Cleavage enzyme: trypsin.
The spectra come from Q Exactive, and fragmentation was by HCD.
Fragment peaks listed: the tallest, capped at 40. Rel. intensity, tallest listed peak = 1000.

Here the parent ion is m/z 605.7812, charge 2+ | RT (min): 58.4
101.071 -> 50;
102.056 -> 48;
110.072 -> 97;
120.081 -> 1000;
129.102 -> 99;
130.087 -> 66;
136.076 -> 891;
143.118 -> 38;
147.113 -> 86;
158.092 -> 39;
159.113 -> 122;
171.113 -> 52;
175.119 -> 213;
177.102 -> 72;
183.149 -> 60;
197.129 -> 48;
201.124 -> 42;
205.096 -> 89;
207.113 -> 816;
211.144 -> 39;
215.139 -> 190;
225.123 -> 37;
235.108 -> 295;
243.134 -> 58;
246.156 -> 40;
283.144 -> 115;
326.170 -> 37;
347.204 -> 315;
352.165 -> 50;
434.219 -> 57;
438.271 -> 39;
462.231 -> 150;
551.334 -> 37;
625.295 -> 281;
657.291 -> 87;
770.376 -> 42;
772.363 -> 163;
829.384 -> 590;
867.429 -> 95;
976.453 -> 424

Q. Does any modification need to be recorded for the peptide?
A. No, none.

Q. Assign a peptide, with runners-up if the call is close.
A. {"AYFGFYDTAR": "99%"}

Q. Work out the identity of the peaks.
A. 120.081 Imm-F | 136.076 Imm-Y | 158.092 y1-NH3 | 175.119 y1 | 177.102 internal-FG-CO | 205.096 internal-FG | 207.113 a2 | 235.108 b2 | 246.156 y2 | 347.204 y3 | 352.165 internal-FGF | 462.231 y4 | 625.295 y5 | 772.363 y6 | 829.384 y7 | 976.453 y8